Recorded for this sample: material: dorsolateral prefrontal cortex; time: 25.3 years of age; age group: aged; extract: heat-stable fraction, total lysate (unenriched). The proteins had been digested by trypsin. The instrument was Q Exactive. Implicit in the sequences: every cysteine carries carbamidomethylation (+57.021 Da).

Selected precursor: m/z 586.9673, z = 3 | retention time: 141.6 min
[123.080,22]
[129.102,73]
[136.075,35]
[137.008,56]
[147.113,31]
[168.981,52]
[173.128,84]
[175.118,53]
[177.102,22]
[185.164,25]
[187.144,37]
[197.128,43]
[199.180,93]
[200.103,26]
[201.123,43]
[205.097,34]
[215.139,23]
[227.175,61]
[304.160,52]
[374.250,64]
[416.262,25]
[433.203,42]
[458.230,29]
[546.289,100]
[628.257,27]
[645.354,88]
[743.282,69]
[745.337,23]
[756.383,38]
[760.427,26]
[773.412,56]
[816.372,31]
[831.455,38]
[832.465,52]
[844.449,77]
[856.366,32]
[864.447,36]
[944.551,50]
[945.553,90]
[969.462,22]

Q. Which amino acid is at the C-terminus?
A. Residue: arginine (R).

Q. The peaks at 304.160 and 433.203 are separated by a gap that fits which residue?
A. The peaks are 129.043 apart, matching glutamate (E) with residue mass 129.043.

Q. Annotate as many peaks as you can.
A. 173.128 [a2] | 175.118 [y1] | 201.123 [b2] | 304.160 [y2] | 433.203 [y3] | 546.289 [y4] | 645.354 [y5] | 745.337 [b7] | 756.383 [y6-NH3] | 773.412 [y6] | 816.372 [b8] | 844.449 [y7]

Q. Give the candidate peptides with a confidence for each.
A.
1. SLEQSEAAVAQVLEER (firm, 99%)

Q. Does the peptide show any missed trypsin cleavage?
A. None were missed.

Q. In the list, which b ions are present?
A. b2, b7 and b8.

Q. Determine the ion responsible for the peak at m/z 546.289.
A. Ion: y4. m/z: 546.289. Corresponds to the last 4 residues (LEER), charge 1+.